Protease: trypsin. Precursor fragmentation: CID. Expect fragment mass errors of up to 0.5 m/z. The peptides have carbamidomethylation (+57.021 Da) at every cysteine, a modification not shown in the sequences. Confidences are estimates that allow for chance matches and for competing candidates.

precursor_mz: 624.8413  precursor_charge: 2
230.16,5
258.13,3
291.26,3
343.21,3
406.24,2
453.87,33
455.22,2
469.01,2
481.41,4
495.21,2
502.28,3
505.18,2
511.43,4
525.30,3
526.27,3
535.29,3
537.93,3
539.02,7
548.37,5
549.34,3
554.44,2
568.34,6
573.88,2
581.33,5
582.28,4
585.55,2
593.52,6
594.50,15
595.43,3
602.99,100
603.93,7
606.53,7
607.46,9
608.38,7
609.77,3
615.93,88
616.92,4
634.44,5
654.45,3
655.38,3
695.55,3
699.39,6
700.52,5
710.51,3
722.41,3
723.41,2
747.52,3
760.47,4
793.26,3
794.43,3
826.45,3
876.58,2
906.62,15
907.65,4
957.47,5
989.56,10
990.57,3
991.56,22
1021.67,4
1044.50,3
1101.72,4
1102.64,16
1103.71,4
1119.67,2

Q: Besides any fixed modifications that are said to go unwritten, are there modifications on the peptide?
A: No, nothing to report.

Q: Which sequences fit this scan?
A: INDPVRMYLK 0.99

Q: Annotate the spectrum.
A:
343.21: b3
453.87: y7(2+)
554.44: y4
568.34: y9(2+)
615.93: parent-H2O(2+)
695.55: b6
710.51: y5
826.45: b7
906.62: y7
907.65: y7 13C
989.56: b8
990.57: b8 13C
1021.67: y8
1102.64: b9
1103.71: b9 13C

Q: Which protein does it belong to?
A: RNA polymerase sigma factor SigA (sigA, P06224), residues 98 to 107.